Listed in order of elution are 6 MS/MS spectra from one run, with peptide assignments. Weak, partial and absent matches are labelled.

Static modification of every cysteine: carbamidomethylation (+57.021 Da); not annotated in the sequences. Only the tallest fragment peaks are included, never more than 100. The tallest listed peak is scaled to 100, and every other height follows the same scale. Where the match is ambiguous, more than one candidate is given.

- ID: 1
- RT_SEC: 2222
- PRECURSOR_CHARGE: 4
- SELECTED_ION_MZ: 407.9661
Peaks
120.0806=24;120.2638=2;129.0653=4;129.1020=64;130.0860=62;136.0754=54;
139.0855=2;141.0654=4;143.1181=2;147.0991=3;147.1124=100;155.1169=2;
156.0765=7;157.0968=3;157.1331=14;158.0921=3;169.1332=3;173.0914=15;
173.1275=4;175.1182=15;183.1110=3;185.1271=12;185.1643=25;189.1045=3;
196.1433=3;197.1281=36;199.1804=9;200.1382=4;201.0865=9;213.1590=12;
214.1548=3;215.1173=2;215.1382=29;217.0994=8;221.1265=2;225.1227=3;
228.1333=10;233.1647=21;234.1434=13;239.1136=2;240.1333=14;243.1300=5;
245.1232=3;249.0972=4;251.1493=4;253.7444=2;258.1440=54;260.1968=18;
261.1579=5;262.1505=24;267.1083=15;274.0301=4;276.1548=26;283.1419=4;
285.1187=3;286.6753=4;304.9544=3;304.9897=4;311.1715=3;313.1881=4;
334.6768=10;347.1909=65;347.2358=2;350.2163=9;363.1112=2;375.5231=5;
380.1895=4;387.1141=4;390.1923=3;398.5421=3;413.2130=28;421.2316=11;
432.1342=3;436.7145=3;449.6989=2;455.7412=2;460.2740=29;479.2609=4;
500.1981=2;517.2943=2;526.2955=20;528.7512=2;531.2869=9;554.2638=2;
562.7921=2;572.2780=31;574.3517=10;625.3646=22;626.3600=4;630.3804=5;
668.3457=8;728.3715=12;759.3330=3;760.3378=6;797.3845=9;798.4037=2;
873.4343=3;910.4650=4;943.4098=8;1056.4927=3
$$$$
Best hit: not identified

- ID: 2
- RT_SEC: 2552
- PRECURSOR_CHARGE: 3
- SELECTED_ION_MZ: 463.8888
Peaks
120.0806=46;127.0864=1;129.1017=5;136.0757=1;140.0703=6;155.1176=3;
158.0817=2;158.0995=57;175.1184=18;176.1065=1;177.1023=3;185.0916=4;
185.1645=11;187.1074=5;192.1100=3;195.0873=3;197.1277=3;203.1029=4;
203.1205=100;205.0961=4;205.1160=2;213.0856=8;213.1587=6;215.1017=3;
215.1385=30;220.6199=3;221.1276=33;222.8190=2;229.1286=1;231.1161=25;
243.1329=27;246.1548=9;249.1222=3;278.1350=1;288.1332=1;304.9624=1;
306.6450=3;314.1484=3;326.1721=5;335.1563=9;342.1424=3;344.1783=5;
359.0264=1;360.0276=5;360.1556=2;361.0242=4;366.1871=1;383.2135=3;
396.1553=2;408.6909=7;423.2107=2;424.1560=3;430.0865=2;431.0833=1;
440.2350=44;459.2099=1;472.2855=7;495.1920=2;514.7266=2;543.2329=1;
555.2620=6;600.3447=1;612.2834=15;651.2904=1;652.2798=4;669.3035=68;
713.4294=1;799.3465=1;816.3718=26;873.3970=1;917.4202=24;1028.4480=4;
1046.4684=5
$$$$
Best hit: unassigned

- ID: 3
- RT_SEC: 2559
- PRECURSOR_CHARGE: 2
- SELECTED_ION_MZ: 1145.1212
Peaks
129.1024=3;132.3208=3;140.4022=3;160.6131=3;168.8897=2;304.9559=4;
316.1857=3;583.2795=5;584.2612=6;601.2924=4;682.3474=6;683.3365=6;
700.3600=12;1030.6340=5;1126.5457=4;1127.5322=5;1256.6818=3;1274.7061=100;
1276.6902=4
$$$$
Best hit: unassigned

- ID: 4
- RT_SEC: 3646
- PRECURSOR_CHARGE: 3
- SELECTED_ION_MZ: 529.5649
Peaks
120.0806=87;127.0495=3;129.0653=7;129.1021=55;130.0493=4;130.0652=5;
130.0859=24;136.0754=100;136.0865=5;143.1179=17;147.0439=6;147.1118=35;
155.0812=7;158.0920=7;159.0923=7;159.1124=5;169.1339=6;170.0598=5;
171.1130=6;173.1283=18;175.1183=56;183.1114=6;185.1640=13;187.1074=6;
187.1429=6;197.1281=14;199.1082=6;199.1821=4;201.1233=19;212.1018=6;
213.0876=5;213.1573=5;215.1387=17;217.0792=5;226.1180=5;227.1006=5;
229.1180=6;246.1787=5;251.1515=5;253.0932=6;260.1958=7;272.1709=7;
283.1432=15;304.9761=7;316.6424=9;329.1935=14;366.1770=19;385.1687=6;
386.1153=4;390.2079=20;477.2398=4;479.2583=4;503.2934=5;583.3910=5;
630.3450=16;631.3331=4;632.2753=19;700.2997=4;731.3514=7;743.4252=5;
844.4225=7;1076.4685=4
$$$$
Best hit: unidentified

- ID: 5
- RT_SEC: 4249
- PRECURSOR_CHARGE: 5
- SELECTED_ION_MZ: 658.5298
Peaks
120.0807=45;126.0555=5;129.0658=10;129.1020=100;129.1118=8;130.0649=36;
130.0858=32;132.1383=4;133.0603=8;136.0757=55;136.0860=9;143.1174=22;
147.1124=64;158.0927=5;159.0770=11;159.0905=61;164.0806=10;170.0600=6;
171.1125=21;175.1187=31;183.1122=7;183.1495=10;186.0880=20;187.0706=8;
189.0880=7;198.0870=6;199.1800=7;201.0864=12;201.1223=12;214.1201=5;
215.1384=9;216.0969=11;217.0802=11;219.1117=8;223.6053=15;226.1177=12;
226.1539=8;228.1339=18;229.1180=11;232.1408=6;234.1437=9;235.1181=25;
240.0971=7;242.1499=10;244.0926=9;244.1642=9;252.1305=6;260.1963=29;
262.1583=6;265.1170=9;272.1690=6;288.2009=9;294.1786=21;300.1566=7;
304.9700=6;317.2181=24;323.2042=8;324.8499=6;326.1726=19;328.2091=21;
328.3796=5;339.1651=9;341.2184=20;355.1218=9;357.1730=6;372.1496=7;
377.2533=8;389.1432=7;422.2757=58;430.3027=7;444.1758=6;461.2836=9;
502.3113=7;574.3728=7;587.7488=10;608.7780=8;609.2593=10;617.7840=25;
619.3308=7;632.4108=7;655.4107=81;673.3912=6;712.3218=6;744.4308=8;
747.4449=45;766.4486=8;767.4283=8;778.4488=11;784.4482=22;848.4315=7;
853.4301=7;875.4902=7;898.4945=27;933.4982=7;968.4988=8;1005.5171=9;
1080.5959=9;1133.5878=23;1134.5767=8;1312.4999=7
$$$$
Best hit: no reliable match

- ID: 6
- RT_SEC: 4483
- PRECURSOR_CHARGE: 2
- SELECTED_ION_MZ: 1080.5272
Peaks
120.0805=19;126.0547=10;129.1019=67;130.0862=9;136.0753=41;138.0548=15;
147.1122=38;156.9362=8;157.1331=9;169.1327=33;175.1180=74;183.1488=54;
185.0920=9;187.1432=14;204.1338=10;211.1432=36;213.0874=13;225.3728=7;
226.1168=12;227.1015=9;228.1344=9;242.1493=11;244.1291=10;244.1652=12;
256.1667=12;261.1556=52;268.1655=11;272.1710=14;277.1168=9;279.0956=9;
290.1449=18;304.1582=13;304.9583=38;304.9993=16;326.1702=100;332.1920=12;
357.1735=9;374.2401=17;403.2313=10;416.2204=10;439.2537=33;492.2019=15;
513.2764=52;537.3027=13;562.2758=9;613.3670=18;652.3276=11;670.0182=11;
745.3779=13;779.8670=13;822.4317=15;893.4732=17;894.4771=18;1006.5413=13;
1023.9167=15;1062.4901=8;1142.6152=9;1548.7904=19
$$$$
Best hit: none found

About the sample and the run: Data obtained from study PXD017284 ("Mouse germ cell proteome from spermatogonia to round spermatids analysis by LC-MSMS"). The specimen is from Mus musculus. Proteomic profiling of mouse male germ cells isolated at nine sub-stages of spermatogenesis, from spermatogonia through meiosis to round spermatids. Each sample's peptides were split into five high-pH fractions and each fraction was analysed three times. Sample details: material: male germ cells; fraction: fraction 2. Enzyme: trypsin. Run on Q Exactive HF, fragmented with HCD.